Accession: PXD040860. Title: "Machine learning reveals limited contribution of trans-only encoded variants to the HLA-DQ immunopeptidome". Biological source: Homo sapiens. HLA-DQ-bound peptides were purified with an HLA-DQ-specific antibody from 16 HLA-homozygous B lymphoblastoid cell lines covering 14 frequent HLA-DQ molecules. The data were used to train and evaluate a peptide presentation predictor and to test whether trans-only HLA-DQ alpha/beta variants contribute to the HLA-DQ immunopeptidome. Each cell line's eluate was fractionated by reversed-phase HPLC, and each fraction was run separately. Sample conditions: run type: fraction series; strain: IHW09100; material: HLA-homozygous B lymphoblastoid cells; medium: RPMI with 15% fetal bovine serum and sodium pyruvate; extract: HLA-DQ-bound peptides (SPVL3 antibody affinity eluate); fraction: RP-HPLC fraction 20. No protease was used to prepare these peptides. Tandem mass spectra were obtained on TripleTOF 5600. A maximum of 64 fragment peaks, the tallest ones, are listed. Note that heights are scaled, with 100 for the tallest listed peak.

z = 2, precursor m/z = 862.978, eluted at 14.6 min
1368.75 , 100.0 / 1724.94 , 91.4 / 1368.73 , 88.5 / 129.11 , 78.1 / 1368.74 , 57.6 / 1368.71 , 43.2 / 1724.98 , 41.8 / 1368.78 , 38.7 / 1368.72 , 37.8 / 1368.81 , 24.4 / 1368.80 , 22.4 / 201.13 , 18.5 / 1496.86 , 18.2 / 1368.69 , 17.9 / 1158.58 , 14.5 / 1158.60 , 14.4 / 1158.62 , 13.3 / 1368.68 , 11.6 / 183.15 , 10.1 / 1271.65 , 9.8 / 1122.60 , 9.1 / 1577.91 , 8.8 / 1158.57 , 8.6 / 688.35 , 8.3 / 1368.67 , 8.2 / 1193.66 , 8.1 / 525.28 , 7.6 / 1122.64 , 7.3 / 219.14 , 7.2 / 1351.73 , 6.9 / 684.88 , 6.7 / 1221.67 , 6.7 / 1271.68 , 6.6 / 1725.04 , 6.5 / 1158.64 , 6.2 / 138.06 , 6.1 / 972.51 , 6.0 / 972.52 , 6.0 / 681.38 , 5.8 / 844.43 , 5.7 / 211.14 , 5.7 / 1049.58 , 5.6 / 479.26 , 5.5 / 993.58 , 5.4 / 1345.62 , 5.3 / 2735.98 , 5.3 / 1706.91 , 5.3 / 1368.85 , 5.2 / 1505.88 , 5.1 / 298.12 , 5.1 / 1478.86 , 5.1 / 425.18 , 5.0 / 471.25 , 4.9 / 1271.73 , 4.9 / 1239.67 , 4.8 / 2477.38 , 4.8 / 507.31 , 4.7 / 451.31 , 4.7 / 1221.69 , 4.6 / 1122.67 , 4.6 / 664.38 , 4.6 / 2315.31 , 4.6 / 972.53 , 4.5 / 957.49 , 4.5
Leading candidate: DIKPIWQRPSKEVE
Match probability: 0.99
Formula: C78H125N21O23
Calculated mass: 1723.9257 Da
Explained intensity: 30%
Order not fixed by the main ion series: D1-I2, P9-S10, K11-E12
Fragment matches: 201.13 a(2), 684.88 y(11)^2+, 688.35 y(6), 844.43 y(7), 972.51 y(8), 1158.58 y(9), 1193.66 a(10), 1221.67 b(10), 1271.68 y(10), 1351.73 y(11)-17, 1368.73 y(11), 1478.86 b(12), 1496.86 y(12), 1577.91 b(13), 1724.94 parent